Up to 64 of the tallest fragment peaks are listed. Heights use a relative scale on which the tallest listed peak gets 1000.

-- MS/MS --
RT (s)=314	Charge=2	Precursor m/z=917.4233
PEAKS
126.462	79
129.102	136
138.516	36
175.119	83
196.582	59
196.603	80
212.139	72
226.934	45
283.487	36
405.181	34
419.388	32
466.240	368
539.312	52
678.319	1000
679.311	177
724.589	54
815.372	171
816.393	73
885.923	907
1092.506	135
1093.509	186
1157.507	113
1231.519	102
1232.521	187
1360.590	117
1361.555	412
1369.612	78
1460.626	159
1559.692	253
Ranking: {"KM(ox)VVEC(cam)QQHPDYQR": 0.90}
Mods: oxidation on M2 and carbamidomethylation on C6
Theoretical neutral mass: 1832.8298 Da
Error: +1.2 ppm
Precursor neutral mass: 1832.832 Da
Fragment annotation: 175.119 = y1, 466.240 = y3, 678.319 = y5, 815.372 = y6, 1231.519 = y9, 1360.590 = y10, 212.139 = b2-CH4SO

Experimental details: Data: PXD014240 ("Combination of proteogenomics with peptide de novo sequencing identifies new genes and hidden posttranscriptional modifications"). The sample was obtained from Sordaria macrospora. Conditions of this sample: strain: R19027 (wild type); genotype: wild type; genome: PRJNA391581; material: mycelium; time: 7 days; medium: BMM liquid medium; method: trypsin digestion, pH 8. Digestion protease: trypsin.